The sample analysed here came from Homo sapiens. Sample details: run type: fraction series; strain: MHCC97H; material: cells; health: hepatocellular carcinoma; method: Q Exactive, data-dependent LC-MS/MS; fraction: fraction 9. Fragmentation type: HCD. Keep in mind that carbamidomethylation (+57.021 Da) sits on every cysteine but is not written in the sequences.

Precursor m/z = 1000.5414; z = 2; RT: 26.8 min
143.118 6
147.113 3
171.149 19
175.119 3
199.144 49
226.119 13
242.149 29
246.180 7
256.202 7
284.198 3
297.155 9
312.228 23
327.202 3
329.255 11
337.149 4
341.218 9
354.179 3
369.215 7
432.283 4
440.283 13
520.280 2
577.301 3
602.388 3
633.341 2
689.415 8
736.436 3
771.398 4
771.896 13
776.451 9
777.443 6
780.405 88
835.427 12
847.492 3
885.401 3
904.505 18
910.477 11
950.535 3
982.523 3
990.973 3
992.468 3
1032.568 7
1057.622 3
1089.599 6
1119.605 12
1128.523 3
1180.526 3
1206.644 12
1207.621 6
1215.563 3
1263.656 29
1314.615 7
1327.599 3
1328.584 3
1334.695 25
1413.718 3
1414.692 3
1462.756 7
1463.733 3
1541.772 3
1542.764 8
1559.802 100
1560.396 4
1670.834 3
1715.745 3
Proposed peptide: VVLQPQAGSSQGASSGLSVVK at M+1, probable, 90%
Mods: none | Chemical formula: C85H147N25O30 | Monoisotopic mass: 1998.0746 Da | Matched intensity: 80% | Backbone bonds with an ion: 17 of 20 | Protein: Chromodomain-helicase-DNA-binding protein 8 (CHD8, Q9HCK8) | Organism: Homo sapiens | Observed mass: 1999.068 Da (M+1 peak) | Stretches of unproven order: G16-L17, S18-V19
Explained peaks: 147.113 y(1) | 171.149 a(2) | 199.144 b(2) | 226.119 internal QP | 242.149 internal LQ | 246.180 y(2) | 297.155 internal PQA | 312.228 b(3) | 341.218 internal VLQ | 354.179 internal QPQ | 432.283 y(4) | 440.283 b(4) | 602.388 y(6) | 689.415 y(7) | 736.436 b(7) | 771.398 y(17)-H2O 2+ | 771.896 y(17)-NH3 2+ | 776.451 y(8) | 780.405 y(17) 2+ | 835.427 y(18)-H2O 2+ | 847.492 y(9) | 904.505 y(10) | 1032.568 y(11) | 1119.605 y(12) | 1206.644 y(13) | 1263.656 y(14) | 1334.695 y(15) | 1462.756 y(16) | 1541.772 y(17)-H2O | 1542.764 y(17)-NH3 | 1559.802 y(17) | 1670.834 y(18)-NH3